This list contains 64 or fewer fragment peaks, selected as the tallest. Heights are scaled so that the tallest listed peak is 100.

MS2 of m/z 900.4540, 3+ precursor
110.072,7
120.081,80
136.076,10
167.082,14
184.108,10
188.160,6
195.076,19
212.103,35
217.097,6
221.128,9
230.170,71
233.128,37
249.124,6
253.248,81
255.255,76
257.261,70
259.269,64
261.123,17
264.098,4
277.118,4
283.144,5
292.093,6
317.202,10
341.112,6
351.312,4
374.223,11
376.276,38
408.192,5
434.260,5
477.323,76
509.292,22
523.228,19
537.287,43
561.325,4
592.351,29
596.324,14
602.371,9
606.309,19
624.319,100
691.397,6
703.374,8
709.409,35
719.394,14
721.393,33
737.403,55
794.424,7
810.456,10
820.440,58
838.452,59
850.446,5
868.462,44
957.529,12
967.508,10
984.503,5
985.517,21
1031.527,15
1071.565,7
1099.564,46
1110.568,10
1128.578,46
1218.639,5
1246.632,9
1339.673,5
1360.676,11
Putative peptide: (+229.16)-SGYSITFNFNPNPYFEDTK(+229.16)
Match probability: 0.99
Modified residues: a TMT 6/10/11-plex tag on the N-terminus and a TMT 6/10/11-plex tag on K19; Formula: C120[13C]8H181N25[15N]2O37; Bond coverage: 17 of 18; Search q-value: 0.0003; Source protein: NAP1- protein 2 (KIW84_055491, A0A9D5AJU2); Position in protein: 117-135; Species: Pisum sativum; Precursor neutral mass: 2698.340 Da
Explained peaks:
120.08,imm(F)
136.08,imm(Y)
184.11,internal NP-CO
212.10,internal NP
221.13,internal TF-CO
230.17,tag ion
233.13,internal PY-CO
249.12,internal TF
261.12,internal PY
277.12,internal FE
317.20,b1
374.22,b2
376.28,y1
408.19,internal PYF
477.32,y2
509.29,a3
523.23,internal FNFN
537.29,b3
592.35,y3
596.32,a4
606.31,b4-H2O
624.32,b4
709.41,a5
719.39,b5-H2O
721.39,y4
737.40,b5
810.46,a6
820.44,b6-H2O
838.45,b6
850.45,y5-H2O
868.46,y5
957.53,a7
967.51,b7-H2O
985.52,b7
1031.53,y6
1071.57,a8
1099.56,b8
1110.57,y7-H2O
1128.58,y7
1218.64,a9
1246.63,b9
1339.67,y9
1360.68,b10

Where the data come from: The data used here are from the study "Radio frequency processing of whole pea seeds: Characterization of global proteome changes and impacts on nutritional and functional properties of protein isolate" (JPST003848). The specimen is from Lathyrus oleraceus subsp. oleraceus. The peptides come from proteins digested with trypsin. Mass spectrometer: Q Exactive.